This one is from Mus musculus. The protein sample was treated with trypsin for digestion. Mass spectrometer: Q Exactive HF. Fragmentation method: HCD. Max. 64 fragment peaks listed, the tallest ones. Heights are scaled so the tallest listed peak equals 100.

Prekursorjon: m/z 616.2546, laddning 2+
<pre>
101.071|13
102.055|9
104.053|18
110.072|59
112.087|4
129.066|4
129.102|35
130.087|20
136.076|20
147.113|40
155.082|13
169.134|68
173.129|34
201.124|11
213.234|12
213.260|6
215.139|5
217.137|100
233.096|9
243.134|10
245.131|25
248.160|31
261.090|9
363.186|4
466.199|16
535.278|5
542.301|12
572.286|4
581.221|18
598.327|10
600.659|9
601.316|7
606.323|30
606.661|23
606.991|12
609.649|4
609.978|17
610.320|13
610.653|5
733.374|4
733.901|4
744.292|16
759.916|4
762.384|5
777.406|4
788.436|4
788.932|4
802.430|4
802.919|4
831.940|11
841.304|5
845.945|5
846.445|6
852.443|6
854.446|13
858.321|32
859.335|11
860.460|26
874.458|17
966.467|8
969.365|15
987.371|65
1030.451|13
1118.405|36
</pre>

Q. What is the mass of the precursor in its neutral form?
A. Using (m/z − 1.00728) × 2, the mass is 1230.495 Da.

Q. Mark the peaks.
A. 102.055: immonium E; 104.053: immonium M; 129.102: y1-H2O; 130.087: y1-NH3; 136.076: immonium Y; 147.113: y1; 217.137: a2; 233.096: internal ME-CO; 245.131: b2; 248.160: y2; 261.090: internal ME; 363.186: y3; 466.199: y4; 581.221: y5; 744.292: y6; 841.304: y7-NH3; 858.321: y7; 969.365: y8-H2O; 987.371: y8; 1118.405: y9

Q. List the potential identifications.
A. IMENYDCDTK
ID confidence: 99%

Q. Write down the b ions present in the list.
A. b2.

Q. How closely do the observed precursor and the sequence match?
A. Theoretical m/z = 616.2521, thus error = +4.0 ppm.

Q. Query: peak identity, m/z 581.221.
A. Peak m/z 581.221 -> y5: the last 5 residues (DCDTK), charge 1+.

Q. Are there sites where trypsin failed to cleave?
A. None present.